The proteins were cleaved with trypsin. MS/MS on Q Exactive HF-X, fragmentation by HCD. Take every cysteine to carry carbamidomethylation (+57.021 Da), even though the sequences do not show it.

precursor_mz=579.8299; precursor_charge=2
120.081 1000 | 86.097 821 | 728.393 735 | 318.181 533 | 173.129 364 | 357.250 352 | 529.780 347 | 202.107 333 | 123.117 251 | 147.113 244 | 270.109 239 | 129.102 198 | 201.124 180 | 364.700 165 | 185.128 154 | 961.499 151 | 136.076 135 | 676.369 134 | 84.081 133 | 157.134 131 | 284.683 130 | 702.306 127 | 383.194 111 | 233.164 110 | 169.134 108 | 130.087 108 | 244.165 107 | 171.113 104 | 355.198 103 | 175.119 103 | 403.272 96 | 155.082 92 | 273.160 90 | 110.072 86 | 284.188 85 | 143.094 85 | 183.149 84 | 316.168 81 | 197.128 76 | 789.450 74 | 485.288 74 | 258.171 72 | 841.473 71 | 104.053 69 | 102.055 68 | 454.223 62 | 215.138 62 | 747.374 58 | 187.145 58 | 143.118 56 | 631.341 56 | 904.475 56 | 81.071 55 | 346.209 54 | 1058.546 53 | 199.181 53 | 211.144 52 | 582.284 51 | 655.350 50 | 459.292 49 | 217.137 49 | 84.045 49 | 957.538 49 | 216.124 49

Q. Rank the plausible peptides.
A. LGFLPGDLAQK
Certainty: near certain
Other candidates: none close

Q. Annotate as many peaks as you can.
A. imm. Q-NH3 84.045, imm. K-NH3 84.081, imm. L/I 86.097, imm. F 120.081, y1-H2O+ 129.102, y1-NH3+ 130.087, a2+ 143.118, y1+ 147.113, int PG 155.082, int LA-CO 157.134, b2+ 171.113, int LP-CO 183.149, int LA 185.128, int LP 211.144, int PGD 270.109, b3+ 318.181, y3+ 346.209, y7++ 364.700, int LPGD 383.194, y4+ 459.292, int PGDLAQ 582.284, y6+ 631.341, y7+ 728.393, y8+ 841.473

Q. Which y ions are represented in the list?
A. y1, y3, y4, y6, y7 and y8.

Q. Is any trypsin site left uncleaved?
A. None present.